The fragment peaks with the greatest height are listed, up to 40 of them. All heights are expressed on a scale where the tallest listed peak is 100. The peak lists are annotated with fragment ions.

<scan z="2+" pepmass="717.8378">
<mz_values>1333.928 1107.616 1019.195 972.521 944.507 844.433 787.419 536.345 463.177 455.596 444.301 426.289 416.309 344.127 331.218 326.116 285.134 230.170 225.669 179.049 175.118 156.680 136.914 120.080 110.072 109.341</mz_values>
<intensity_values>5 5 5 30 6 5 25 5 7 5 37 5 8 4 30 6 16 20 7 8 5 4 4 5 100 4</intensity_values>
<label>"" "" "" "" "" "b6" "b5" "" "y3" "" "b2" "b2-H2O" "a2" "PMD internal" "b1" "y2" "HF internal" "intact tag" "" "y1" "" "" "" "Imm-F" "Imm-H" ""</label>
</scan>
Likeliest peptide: (tmt)-TIPMDGQHFC(cam), probability 99%
Mods: a TMT 6/10/11-plex tag on the N-terminus and carbamidomethylation on C10
Chemical formula: C59[13C]4H96N15[15N]O18S2
Calculated monoisotopic mass: 1433.6634 Da
Cleavages seen: 7 of 9
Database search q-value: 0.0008
Neutral mass: 1433.661 Da
Peptide ends: one end was not made by the enzyme
Stretches of unproven order: P3-D5

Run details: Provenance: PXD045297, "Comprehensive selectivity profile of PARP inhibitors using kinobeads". The sample was taken from Homo sapiens. The sample was digested using trypsin.